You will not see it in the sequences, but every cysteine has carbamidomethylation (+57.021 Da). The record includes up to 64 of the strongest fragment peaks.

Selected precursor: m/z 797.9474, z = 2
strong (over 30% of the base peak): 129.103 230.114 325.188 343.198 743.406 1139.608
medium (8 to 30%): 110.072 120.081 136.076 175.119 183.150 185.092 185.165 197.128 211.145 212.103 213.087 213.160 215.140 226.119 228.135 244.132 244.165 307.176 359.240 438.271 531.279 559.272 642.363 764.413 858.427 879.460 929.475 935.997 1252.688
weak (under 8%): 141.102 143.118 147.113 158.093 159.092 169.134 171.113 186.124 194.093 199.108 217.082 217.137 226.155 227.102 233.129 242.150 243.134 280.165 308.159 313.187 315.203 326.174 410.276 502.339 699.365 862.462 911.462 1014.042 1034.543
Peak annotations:
175.12 → y1
359.24 → y3
642.36 → y6
743.41 → y7
858.43 → y8
929.48 → y9
1139.61 → y11
1252.69 → y12
230.11 → b2
343.20 → b3
158.09 → y1-NH3
911.46 → y9-H2O
212.10 → b2-H2O
213.09 → b2-NH3
325.19 → b3-H2O
326.17 → b3-NH3
438.27 → b4-H2O
315.20 → a3
171.11 → internal TP-CO
183.15 → internal LP-CO
197.13 → internal TL-H2O
199.11 → internal TP
211.15 → internal LP
215.14 → internal TL
217.08 → internal DT
Peptide call: QTLLPLADTPADLAR (prob. 99%)
Modifications: none; Molecular formula: C70H119N19O23; Matched intensity: 55%; Backbone bonds with an ion: 9 of 14; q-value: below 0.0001; Neutral mass: 1593.880 Da

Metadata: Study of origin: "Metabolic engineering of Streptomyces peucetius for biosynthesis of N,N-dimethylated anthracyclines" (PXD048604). Sampled organism(s): Streptomyces peucetius subsp. caesius. Digest: trypsin. The instrument was Q Exactive HF, and the fragmentation method was HCD.